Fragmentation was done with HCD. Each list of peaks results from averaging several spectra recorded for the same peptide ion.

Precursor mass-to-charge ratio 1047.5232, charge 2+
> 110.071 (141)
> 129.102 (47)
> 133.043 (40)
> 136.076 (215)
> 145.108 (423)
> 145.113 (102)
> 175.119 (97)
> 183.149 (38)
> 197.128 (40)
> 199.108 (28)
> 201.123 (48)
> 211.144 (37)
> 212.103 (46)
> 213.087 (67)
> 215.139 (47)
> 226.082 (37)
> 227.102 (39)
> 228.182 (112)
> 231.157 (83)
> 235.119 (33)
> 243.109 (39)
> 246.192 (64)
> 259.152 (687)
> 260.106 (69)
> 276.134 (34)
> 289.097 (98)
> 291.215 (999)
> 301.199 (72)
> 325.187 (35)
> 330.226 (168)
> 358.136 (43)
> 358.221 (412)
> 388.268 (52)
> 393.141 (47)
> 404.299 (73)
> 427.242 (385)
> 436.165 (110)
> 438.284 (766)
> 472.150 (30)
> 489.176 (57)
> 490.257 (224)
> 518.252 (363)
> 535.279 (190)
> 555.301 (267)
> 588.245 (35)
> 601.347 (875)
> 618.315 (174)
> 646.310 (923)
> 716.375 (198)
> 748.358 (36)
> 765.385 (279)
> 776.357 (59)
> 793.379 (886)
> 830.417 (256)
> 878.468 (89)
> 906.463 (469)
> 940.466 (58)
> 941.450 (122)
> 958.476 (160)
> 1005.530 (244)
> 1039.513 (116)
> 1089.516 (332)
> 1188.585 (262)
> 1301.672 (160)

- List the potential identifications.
  (+144.10)-NVC(+57.02)QFIVMQNDYFK(+144.10)
Match confidence: 99%

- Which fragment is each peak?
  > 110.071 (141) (none)
> 129.102 (47) (none)
> 133.043 (40) (immonium C(cam))
> 136.076 (215) (immonium Y)
> 145.108 (423) (whole tag)
> 145.113 (102) (none)
> 175.119 (97) (none)
> 183.149 (38) (none)
> 197.128 (40) (none)
> 199.108 (28) (none)
> 201.123 (48) (none)
> 211.144 (37) (none)
> 212.103 (46) (none)
> 213.087 (67) (none)
> 215.139 (47) (none)
> 226.082 (37) (none)
> 227.102 (39) (none)
> 228.182 (112) (none)
> 231.157 (83) (a1)
> 235.119 (33) (none)
> 243.109 (39) (QN internal)
> 246.192 (64) (none)
> 259.152 (687) (b1)
> 260.106 (69) (VC(+57.02) internal)
> 276.134 (34) (QF internal)
> 289.097 (98) (C(+57.02)Q internal)
> 291.215 (999) (y1)
> 301.199 (72) (none)
> 325.187 (35) (none)
> 330.226 (168) (a2)
> 358.136 (43) (QND internal)
> 358.221 (412) (b2)
> 388.268 (52) (none)
> 393.141 (47) (NDY internal)
> 404.299 (73) (none)
> 427.242 (385) (none)
> 436.165 (110) (C(+57.02)QF internal)
> 438.284 (766) (y2)
> 472.150 (30) (none)
> 489.176 (57) (MQND internal)
> 490.257 (224) (a3)
> 518.252 (363) (b3)
> 535.279 (190) (none)
> 555.301 (267) (none)
> 588.245 (35) (none)
> 601.347 (875) (y3)
> 618.315 (174) (a4)
> 646.310 (923) (b4)
> 716.375 (198) (y4)
> 748.358 (36) (none)
> 765.385 (279) (a5)
> 776.357 (59) (b5-17)
> 793.379 (886) (b5)
> 830.417 (256) (y5)
> 878.468 (89) (a6)
> 906.463 (469) (b6)
> 940.466 (58) (y6-18)
> 941.450 (122) (y6-17)
> 958.476 (160) (y6)
> 1005.530 (244) (b7)
> 1039.513 (116) (none)
> 1089.516 (332) (y7)
> 1188.585 (262) (y8)
> 1301.672 (160) (y9)

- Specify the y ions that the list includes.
  y1, y2, y3, y4, y5, y6, y7, y8 and y9.

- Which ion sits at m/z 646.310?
  Ion: b4. m/z: 646.310. Corresponds to the first 4 residues (NVCQ), charge 1+.